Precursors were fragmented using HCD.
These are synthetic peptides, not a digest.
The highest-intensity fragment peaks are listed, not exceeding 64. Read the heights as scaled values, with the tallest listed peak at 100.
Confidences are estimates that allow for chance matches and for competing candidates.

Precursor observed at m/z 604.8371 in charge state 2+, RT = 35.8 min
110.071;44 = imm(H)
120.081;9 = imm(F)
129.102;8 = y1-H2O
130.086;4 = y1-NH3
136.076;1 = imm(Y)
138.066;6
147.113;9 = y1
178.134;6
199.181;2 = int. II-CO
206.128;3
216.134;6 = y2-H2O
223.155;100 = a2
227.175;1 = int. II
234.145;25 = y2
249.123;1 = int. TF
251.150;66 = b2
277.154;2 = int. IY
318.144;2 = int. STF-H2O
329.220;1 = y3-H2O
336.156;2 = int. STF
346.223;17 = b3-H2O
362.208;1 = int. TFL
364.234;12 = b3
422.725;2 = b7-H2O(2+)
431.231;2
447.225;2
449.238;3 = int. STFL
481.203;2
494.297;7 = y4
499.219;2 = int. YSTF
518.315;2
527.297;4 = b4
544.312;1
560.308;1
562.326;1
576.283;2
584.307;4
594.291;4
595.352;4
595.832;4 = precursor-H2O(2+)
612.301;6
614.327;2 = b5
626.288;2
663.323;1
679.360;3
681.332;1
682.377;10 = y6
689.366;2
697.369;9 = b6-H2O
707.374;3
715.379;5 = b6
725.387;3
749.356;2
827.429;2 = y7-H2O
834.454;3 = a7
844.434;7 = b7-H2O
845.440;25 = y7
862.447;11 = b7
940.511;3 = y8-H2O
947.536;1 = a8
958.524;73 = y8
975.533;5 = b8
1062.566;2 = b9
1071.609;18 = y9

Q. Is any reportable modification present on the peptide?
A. Negative.

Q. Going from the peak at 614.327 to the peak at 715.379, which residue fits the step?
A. The residue mass of threonine (T) is 101.048, which matches the gap of 101.052.

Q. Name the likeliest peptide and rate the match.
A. HIIYSTFLSK
Estimated confidence: very strong

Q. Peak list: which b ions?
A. b2, b3, b4, b5, b6, b7, b8 and b9.

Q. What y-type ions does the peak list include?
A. y1, y2, y4, y6, y7, y8 and y9.

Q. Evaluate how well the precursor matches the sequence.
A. Error -0.4 ppm vs. calculated m/z 604.8373.

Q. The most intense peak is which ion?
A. The ion a2 accounts for m/z 223.155: the first 2 residues (HI), charge 1+, minus CO.